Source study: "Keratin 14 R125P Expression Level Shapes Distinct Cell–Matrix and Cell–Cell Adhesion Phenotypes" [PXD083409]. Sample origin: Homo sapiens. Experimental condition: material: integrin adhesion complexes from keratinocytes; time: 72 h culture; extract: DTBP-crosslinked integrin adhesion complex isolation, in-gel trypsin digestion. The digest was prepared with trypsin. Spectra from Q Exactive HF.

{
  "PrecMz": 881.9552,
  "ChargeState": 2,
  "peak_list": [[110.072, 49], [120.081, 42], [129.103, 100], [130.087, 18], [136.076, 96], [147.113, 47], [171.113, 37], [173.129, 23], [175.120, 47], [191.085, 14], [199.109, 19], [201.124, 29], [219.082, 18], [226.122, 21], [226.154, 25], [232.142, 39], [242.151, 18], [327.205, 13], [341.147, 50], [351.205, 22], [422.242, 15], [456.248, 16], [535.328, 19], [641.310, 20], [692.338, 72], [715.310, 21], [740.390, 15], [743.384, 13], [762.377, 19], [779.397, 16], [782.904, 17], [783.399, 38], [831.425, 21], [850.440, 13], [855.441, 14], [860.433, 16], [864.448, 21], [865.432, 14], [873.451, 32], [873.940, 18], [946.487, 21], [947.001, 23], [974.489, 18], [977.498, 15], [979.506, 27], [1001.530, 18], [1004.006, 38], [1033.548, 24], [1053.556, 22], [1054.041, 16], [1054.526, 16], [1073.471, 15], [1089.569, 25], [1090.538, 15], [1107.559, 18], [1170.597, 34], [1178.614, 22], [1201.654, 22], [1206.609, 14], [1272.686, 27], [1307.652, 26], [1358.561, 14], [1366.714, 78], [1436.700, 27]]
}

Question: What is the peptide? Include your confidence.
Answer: {"TPKEEAQSLEDLAGFK": "90%"}

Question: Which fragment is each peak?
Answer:
120.081,Imm-F
129.103,y1-18
130.087,y1-17
147.113,y1
171.113,a2
199.109,b2
242.151,LAG internal
327.205,b3
351.205,y3
422.242,y4
456.248,b4
535.328,y5
762.377,y7-17
779.397,y7
782.904,y14^2
831.425,y15^2
979.506,y9
1089.569,y10-18
1090.538,y10-17
1107.559,y10
1178.614,y11
1307.652,y12
1436.700,y13

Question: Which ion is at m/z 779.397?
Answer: m/z 779.397 is y7: the last 7 residues (EDLAGFK), charge 1+.

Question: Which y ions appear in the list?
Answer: y1, y3, y4, y5, y7, y9, y10, y11, y12, y13, y14 and y15.